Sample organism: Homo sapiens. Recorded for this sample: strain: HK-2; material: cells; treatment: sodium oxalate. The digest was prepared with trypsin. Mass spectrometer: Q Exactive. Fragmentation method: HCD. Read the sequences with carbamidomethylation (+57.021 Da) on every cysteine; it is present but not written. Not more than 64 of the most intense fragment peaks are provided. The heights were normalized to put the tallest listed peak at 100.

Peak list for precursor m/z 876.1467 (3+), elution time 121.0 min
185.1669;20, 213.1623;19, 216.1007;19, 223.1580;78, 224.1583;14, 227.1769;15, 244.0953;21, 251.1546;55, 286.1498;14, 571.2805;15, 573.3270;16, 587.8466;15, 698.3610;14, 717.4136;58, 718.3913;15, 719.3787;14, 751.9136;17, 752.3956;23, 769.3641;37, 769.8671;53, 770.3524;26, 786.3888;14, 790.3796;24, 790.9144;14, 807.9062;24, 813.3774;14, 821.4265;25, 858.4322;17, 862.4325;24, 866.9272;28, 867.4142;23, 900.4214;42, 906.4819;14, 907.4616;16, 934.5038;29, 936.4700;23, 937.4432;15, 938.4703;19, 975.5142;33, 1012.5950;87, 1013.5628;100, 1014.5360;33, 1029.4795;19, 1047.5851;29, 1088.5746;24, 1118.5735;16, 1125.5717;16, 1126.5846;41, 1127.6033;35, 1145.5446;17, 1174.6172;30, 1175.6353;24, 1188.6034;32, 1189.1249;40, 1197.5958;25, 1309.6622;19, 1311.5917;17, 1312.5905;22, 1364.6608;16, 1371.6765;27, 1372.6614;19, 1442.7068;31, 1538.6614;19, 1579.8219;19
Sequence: HISCPLLILHAEDDPVVPFQLGR [90%]
Molecular formula: C119H188N32O33S | Calculated monoisotopic mass: 2625.3737 Da | Precursor mass error: +16.9 ppm | Backbone bonds with an ion: 9 of 22 | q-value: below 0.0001 | From protein: Lysophosphatidylserine lipase ABHD12 (ABHD12, Q8N2K0) | Residues: 320-342 | Taxon: Homo sapiens | Stretches of unproven order: H1-I2, S3-L7, E12-D13, P15-V17, P18-R23
Ion assignments:
185.1669;20 "?", 213.1623;19 "?", 216.1007;19 "?", 223.1580;78 "a_2", 224.1583;14 "?", 227.1769;15 "?", 244.0953;21 "?", 251.1546;55 "b_2", 286.1498;14 "?", 571.2805;15 "?", 573.3270;16 "?", 587.8466;15 "?", 698.3610;14 "?", 717.4136;58 "y_6", 718.3913;15 "?", 719.3787;14 "?", 751.9136;17 "?", 752.3956;23 "?", 769.3641;37 "?", 769.8671;53 "?", 770.3524;26 "?", 786.3888;14 "?", 790.3796;24 "y_14 2+", 790.9144;14 "?", 807.9062;24 "b_14 2+", 813.3774;14 "?", 821.4265;25 "b_7", 858.4322;17 "?", 862.4325;24 "?", 866.9272;28 "?", 867.4142;23 "?", 900.4214;42 "?", 906.4819;14 "?", 907.4616;16 "?", 934.5038;29 "b_8", 936.4700;23 "?", 937.4432;15 "?", 938.4703;19 "?", 975.5142;33 "?", 1012.5950;87 "y_9", 1013.5628;100 "?", 1014.5360;33 "?", 1029.4795;19 "?", 1047.5851;29 "b_9", 1088.5746;24 "?", 1118.5735;16 "?", 1125.5717;16 "?", 1126.5846;41 "?", 1127.6033;35 "y_10", 1145.5446;17 "?", 1174.6172;30 "?", 1175.6353;24 "?", 1188.6034;32 "y_21 2+", 1189.1249;40 "b_21-H2O 2+", 1197.5958;25 "?", 1309.6622;19 "?", 1311.5917;17 "?", 1312.5905;22 "?", 1364.6608;16 "?", 1371.6765;27 "y_12", 1372.6614;19 "?", 1442.7068;31 "y_13", 1538.6614;19 "?", 1579.8219;19 "?"